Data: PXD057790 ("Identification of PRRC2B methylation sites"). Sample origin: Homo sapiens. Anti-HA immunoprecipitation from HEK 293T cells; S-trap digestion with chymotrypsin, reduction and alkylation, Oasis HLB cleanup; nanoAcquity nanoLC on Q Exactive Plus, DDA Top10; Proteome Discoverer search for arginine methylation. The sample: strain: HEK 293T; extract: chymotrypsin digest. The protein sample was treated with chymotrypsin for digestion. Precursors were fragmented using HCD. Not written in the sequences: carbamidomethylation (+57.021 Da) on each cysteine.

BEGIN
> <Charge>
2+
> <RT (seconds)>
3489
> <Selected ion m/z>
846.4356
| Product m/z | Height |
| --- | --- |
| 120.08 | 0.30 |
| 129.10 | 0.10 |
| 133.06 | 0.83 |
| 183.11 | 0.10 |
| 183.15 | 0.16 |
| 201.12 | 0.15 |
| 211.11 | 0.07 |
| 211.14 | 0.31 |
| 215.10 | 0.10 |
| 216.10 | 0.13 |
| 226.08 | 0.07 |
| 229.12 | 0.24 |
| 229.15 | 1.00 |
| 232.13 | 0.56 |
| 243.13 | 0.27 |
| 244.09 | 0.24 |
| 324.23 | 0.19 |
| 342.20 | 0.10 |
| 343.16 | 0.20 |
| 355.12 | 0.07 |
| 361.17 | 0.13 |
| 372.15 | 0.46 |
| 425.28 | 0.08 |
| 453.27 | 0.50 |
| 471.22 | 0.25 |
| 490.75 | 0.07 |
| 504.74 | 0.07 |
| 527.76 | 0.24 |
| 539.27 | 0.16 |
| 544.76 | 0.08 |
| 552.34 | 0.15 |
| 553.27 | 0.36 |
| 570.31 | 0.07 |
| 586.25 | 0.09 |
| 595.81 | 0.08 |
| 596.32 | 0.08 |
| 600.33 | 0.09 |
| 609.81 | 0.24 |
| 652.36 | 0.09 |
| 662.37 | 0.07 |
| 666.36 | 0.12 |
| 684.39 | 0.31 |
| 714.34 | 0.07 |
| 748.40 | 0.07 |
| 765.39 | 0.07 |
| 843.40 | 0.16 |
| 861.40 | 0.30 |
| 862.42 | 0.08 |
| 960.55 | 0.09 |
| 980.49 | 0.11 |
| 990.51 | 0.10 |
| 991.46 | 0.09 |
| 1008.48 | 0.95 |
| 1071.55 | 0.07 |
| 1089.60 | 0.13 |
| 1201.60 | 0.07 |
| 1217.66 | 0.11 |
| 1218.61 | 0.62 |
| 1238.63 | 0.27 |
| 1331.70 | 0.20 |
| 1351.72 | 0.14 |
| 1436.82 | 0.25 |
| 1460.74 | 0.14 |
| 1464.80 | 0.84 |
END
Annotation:
  133.06 y1
  232.13 y2
  361.17 y3
  684.39 y6
  244.09 b2
  372.15 b3
  471.22 b4
  586.25 b5
  714.34 b6
  1008.48 b8
  504.74 b8++
  553.27 b9++
  1218.61 b10
  609.81 b10++
  1331.70 b11
  1460.74 b12
  215.10 y2-NH3
  343.16 y3-H2O
  570.31 y5-NH3
  1089.60 y9-NH3
  226.08 b2-H2O
  355.12 b3-NH3
  843.40 b7-H2O
  991.46 b8-NH3
  544.76 b9-NH3++
  216.10 a2
  980.49 a8
  183.15 int PL-CO
  201.12 int EV-CO
  211.11 int EV-H2O
  211.14 int PL
  229.12 int EV
  243.13 int IE
  324.23 int PLI
  342.20 int IEV
  453.27 int PLIE
  552.34 int PLIEV
  120.08 imm F
Candidates, best first:
1) NEQVDKFFPLIEVN, 99%
Modifications: none | Molecular formula: C78H118N18O24 | Error: +0.0 ppm | Share of listed intensity explained: 66% | From protein: Replication protein A 70 kDa DNA-binding subunit (RPA1, P27694) | Residues: 239-252 | Specificity: one end was not made by the enzyme | Order taken from the database: N1-E2